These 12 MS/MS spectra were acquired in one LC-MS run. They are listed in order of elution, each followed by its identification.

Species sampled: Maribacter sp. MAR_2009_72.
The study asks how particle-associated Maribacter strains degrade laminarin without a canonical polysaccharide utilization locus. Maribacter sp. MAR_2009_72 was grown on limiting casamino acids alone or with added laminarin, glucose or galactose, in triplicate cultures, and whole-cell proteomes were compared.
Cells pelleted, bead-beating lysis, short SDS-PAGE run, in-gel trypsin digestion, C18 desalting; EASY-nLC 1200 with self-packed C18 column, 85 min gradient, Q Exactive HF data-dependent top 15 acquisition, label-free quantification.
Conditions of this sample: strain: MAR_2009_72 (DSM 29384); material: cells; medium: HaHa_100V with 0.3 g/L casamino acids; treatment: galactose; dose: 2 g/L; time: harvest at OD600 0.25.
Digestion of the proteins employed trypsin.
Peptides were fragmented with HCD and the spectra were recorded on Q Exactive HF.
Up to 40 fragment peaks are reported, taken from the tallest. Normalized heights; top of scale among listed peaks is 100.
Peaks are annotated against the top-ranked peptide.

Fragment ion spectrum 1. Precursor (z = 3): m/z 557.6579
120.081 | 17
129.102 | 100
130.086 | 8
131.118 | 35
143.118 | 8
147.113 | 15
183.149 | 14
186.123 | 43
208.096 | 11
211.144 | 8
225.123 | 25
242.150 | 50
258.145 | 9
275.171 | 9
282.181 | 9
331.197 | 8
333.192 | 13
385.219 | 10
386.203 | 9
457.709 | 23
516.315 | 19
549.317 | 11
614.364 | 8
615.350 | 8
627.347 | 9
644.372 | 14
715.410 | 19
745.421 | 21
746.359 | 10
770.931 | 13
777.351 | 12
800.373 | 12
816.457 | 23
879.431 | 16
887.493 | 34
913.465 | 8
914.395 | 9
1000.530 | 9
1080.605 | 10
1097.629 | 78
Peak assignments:
y1 +K 147.113
y2 +Q 275.171
y4 +LQ 516.315
y5 +Q 644.372
y6 +T 745.421
y7 +A 816.457
y8 +A 887.493
y10 +PI 1097.629
y10 2+ 549.317
y13 2+ +FGK 715.410
b2 +IQ 242.150
y1-H2O 129.102
y1-NH3 130.086
y2-NH3 258.145
y3-H2O 385.219
y3-NH3 386.203
y5-NH3 627.347
y10-NH3 1080.605
y14-NH3 2+ 770.931
b2-NH3 225.123
PI-CO internal 183.149
GK internal 186.123
PI internal 211.144
PIA internal 282.181
FGK internal 333.192
immonium F 120.081
Matches:
- IQFGKPIAATQLQQK (99%)
Bond coverage: 9 of 14
Protein match: glutaryl-CoA dehydrogenase (ETF) (SAMN05192540_1636, A0A1H4MIR2)
Residues: 277-291
Order taken from the database: I1-Q2, F3-K5, P6-I7, L12-Q13

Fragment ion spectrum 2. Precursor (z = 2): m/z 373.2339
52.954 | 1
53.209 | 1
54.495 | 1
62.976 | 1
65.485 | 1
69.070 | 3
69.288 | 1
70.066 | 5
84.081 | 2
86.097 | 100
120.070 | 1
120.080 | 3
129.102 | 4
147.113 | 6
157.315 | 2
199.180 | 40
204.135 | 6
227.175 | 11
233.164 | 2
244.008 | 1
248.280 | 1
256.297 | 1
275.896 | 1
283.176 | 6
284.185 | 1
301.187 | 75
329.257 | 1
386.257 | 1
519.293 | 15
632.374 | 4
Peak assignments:
y1 +K 147.113
y2 +G 204.135
y3 +P 301.187
y5 +FA 519.293
y6 +L 632.374
b2 +IL 227.175
y1-H2O 129.102
y3-H2O 283.176
a2 199.180
immonium P 70.066
immonium K-NH3 84.081
immonium L/I 86.097
immonium F 120.080
Matches:
- ILFAPGK (98%)
Bond coverage: 5 of 6
Order taken from the database: F3-A4

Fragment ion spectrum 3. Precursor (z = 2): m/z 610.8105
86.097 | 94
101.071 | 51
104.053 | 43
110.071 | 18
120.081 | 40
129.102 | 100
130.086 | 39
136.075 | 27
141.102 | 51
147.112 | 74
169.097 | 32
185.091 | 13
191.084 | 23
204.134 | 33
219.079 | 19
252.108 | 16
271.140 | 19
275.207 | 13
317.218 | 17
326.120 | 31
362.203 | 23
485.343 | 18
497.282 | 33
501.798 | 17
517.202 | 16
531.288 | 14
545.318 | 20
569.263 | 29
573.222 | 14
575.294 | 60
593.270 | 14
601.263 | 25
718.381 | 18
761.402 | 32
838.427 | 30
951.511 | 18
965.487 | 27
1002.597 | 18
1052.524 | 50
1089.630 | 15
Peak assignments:
y1 +K 147.112
y2 +G 204.134
y3 +I 317.218
y7 761.402
y9 +GF 965.487
y10 +S 1052.524
b2 +AP 169.097
y1-H2O 129.102
y1-NH3 130.086
a2 141.102
PS internal 185.091
immonium L/I 86.097
immonium F 120.081
Matches:
- APSGFSVEEIGK (99%)
Bond coverage: 6 of 11
Order taken from the database: A1-P2, G4-F5, S6-E9

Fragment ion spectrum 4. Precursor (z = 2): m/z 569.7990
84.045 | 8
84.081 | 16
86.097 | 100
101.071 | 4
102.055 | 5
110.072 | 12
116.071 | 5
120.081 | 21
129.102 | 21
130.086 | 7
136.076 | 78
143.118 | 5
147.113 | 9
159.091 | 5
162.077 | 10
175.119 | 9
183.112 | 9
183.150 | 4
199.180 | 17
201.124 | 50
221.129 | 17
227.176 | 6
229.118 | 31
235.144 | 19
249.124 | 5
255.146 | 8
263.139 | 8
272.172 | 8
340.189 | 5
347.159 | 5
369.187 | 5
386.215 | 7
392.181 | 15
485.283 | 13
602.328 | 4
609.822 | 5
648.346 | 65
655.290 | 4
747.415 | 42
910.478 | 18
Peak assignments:
y1 +R 175.119
y2 +P 272.172
y3 +N 386.215
y4 +V 485.283
y5 +Y 648.346
y6 +V 747.415
y7 +Y 910.478
b2 +DL 229.118
b3 +Y 392.181
y2-NH3 255.146
y3-NH3 369.187
a2 201.124
YV-CO internal 235.144
YV internal 263.139
immonium L/I 86.097
immonium Y 136.076
Matches:
- DLYVYVNPR (99%)
Bond coverage: 7 of 8
Order taken from the database: D1-L2

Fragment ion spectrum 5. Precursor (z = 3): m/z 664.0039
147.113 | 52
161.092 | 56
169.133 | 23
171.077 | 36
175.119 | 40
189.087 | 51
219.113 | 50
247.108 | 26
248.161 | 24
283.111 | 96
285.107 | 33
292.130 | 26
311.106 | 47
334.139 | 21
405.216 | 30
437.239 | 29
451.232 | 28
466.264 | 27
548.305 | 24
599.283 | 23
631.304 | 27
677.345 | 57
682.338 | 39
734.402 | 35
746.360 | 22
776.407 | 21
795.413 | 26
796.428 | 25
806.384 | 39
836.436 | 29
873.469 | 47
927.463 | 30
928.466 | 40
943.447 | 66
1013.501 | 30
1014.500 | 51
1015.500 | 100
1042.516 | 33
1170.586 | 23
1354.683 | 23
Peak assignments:
y1 +K 147.113
y6 548.305
y7 +E 677.345
y8 +V 776.407
y9 +P 873.469
y9 2+ 437.239
b5 599.283
b6 +F 746.360
b14-NH3 2+ 806.384
FKE internal 405.216
Matches:
- (-17.03)-QMLKDFKENPVESVAGSK (90%)
Bond coverage: 7 of 17
Order taken from the database: Q1-D5, K7-N9, S13-S17

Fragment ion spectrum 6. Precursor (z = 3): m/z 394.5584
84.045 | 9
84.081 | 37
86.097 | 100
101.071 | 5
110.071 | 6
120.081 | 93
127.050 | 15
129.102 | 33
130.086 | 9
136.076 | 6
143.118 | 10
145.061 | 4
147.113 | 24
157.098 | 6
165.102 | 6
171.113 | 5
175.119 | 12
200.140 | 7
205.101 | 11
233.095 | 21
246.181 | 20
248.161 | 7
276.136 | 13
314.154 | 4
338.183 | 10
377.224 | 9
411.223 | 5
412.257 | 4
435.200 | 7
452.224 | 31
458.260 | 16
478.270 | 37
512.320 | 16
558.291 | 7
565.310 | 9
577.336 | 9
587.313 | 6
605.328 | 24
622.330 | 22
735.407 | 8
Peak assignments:
y1 +K 147.113
y2 +V 246.181
y3 +M 377.224
y4 +T 478.270
y5 +V 577.336
b4 458.260
b5 +F 605.328
y1-H2O 129.102
y1-NH3 130.086
b5-H2O 587.313
TM-CO internal 205.101
TM internal 233.095
immonium K-NH3 84.081
immonium L/I 86.097
immonium F 120.081
Matches:
- KLTDFVTMVK (99%)
Bond coverage: 6 of 9
Order taken from the database: K1-D4

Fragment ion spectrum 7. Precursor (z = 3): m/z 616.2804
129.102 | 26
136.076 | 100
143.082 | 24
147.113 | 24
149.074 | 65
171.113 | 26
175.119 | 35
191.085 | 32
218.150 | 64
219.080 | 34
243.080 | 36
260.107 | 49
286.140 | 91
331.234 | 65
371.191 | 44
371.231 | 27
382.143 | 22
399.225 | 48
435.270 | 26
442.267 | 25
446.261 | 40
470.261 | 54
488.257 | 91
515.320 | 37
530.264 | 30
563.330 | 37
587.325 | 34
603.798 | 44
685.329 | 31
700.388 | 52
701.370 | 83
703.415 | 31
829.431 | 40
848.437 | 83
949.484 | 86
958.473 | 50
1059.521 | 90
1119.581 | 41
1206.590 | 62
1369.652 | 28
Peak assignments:
y1 +R 175.119
y3 +LF 435.270
y4 +Q 563.330
y5 +H 700.388
y6 +E 829.431
y7 +E 958.473
y8 +T 1059.521
y8 2+ 530.264
y9 +F 1206.590
y9 2+ 603.798
y10 +Y 1369.652
y10 2+ 685.329
b2 +MQ 260.107
b2-NH3 243.080
SMY internal 382.143
immonium Y 136.076
Matches:
- MQSMYFTEEHQLFR (99%)
Bond coverage: 10 of 13
Order taken from the database: M1-Q2, S3-M4, L12-F13
Looks chimeric with: IGLTFNVGANAR (2+, m/z 616.84): b2 171.113, y5 488.257, y6 587.325, y7 701.370, y8 848.437, y9 949.484

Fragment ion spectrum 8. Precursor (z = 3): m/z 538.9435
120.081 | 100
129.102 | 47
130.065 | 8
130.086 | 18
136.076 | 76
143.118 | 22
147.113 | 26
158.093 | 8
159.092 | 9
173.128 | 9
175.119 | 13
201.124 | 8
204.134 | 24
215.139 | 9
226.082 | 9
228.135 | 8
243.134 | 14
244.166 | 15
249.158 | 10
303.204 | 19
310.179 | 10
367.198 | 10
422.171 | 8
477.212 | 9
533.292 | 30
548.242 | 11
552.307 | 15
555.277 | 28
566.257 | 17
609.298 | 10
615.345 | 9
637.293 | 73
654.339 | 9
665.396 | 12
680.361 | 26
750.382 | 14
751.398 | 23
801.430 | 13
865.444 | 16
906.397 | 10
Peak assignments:
y1 +K 147.113
y2 +G 204.134
y3 +V 303.204
y5 +TE 533.292
y6 +F 680.361
y7 +A 751.398
y8 +N 865.444
b5 566.257
b6 +A 637.293
b7 +I 750.382
y1-H2O 129.102
y1-NH3 130.086
y7-H2O 2+ 367.198
b4-H2O 477.212
b5-H2O 548.242
a6 609.298
IN internal 228.135
immonium F 120.081
Matches:
- EHLDAAINAFTEVGK (98%)
Bond coverage: 9 of 14
Order taken from the database: E1-A5, T11-E12

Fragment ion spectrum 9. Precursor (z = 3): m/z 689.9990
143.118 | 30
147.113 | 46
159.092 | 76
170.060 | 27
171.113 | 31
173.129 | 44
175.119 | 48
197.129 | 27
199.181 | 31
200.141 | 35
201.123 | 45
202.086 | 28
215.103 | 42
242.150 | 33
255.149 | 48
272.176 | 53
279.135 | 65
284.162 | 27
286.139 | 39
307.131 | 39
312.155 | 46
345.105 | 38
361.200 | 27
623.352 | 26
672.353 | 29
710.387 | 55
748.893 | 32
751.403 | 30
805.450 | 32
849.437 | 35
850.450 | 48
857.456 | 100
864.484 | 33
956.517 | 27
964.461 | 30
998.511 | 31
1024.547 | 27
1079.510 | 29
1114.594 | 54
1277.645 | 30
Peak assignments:
y1 +K 147.113
y5 623.352
y6 +S 710.387
y7 +F 857.456
y8 +V 956.517
y10 +GT 1114.594
y11 +Y 1277.645
a2 272.176
DND internal 345.105
immonium W 159.092
Matches:
- WLDNDFYGTVFSANYKK (90%)
Bond coverage: 7 of 16
Order taken from the database: W1-F6, G8-T9, A13-K16

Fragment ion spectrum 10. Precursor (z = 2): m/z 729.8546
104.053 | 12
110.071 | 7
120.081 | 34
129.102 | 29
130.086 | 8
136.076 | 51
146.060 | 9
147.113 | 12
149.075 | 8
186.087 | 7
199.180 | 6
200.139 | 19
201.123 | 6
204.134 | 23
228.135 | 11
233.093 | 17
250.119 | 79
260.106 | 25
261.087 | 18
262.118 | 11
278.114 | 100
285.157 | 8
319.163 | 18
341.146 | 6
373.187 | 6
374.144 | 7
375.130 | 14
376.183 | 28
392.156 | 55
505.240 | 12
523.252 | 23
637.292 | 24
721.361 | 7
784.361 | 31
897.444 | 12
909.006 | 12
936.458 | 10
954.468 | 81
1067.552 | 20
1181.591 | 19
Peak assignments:
y1 +K 147.113
y2 +G 204.134
y3 +D 319.163
y4 +G 376.183
y5 +F 523.252
y6 +N 637.292
y7 +F 784.361
y8 +L 897.444
y9 +G 954.468
y10 +I 1067.552
y11 +N 1181.591
b2 +NY 278.114
b3 +N 392.156
b4 +I 505.240
b8 936.458
y1-H2O 129.102
y1-NH3 130.086
b2-H2O 260.106
b2-NH3 261.087
b3-H2O 374.144
b3-NH3 375.130
a2 250.119
NI-CO internal 200.139
NI internal 228.135
FN internal 262.118
NIG internal 285.157
immonium F 120.081
immonium Y 136.076
Matches:
- NYNIGLFNFGDGK (99%)
Bond coverage: 11 of 12
Order taken from the database: N1-Y2

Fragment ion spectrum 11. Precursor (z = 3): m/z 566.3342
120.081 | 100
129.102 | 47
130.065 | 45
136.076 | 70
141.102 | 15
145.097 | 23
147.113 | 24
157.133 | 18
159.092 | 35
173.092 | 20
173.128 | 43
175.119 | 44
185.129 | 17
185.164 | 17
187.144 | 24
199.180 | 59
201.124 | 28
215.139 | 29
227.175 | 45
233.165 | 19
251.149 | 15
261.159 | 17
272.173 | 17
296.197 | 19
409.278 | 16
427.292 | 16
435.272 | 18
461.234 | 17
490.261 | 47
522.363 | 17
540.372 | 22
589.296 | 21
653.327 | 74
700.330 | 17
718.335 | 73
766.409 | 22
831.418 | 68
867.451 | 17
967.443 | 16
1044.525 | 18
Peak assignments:
y1 +K 147.113
y4 +NEA 461.234
y5 +Q 589.296
y6 +E 718.335
y7 +L 831.418
y9 +NV 1044.525
b2 +IL 227.175
b4 +VT 427.292
b5 +L 540.372
y1-H2O 129.102
y2-NH3 201.124
y6-H2O 700.330
b4-H2O 409.278
b5-H2O 522.363
a2 199.180
Matches:
- ILVTLINVLEQNEAK (99%)
Bond coverage: 9 of 14
Order taken from the database: V3-T4, N7-V8, N12-A14

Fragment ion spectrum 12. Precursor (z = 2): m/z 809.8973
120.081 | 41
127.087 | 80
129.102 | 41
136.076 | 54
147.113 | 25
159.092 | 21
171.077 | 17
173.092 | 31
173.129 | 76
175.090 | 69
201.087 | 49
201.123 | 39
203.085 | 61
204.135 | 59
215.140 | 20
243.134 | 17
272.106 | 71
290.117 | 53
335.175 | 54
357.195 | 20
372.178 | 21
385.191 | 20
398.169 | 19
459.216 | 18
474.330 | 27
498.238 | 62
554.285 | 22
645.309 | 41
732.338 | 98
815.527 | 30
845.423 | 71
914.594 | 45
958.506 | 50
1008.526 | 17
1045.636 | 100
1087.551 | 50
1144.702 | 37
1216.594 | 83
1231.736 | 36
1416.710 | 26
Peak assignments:
y1 +K 147.113
y2 +G 204.135
y3 +M 335.175
y4 +Y 498.238
y5 +F 645.309
y6 +S 732.338
y7 +L 845.423
y8 +L 958.506
y9 +E 1087.551
y10 +E 1216.594
y12 +SI 1416.710
b2 +AM 203.085
b3 +S 290.117
y1-H2O 129.102
b3-H2O 272.106
b4-H2O 385.191
a2 175.090
SI-CO internal 173.129
SI internal 201.123
IE-CO internal 215.140
IE internal 243.134
IEE internal 372.178
SFY internal 398.169
immonium F 120.081
immonium Y 136.076
Matches:
- AMSIEELLSFYMGK (99%)
Bond coverage: 12 of 13
Protein match: DNA topoisomerase (ATP-hydrolyzing) (SAMN05192540_2936, A0A1H4RQM6)
Residues: 582-595
Order taken from the database: A1-M2
Looks chimeric with: AESTSVMVDIITILK (2+, m/z 810.45): b2 201.087, y4 474.330, y7 815.527, y8 914.594, y9 1045.636, y10 1144.702, y11 1231.736